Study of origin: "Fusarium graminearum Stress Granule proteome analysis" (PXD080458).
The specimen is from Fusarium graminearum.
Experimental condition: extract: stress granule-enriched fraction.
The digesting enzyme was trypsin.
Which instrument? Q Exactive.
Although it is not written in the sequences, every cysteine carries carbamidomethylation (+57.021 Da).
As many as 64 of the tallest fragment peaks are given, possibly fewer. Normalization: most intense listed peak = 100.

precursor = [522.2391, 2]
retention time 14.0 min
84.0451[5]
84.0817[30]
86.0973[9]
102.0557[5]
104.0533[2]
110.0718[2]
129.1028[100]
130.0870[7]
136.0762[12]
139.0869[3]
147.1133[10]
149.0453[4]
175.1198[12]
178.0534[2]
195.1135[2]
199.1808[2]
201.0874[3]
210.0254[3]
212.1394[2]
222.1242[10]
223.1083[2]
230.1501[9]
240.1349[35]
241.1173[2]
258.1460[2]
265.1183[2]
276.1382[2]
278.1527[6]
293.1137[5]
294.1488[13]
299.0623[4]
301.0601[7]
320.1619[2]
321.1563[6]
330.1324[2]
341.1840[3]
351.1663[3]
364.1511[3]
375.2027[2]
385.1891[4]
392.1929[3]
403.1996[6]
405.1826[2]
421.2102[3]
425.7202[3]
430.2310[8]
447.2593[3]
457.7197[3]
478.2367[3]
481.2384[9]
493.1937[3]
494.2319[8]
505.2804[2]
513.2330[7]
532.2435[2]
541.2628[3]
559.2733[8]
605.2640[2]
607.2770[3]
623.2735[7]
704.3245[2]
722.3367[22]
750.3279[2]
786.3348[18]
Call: EKYEAEM(ox)K (0.99)
Mods: oxidation on M7 | Theoretical neutral mass: 1042.4641 Da | Backbone bonds with an ion: 6 of 7 | Residues whose order the peaks leave open: A5-E6
Annotated peaks:
- immonium E-H2O, 84.0451
- immonium K-NH3, 84.0817
- a1, 102.0557
- immonium M, 104.0533
- y1-H2O, 129.1028
- y1-NH3, 130.0870
- immonium Y, 136.0762
- y1, 147.1133
- a2, 230.1501
- b2-H2O, 240.1349
- b2-NH3, 241.1173
- b2, 258.1460
- y2-H2O, 276.1382
- y2, 294.1488
- internal EAE, 330.1324
- internal YEA, 364.1511
- b3-H2O, 403.1996
- y3-H2O, 405.1826
- b3, 421.2102
- y7-CH4SO++, 425.7202
- y4-CH4SO, 430.2310
- y7++, 457.7197
- internal YEAE, 493.1937
- y4, 494.2319
- parent-H2O++, 513.2330
- b4-H2O, 532.2435
- y5-CH4SO, 559.2733
- y5-H2O, 605.2640
- y5, 623.2735
- a6, 722.3367
- b6, 750.3279
- y6, 786.3348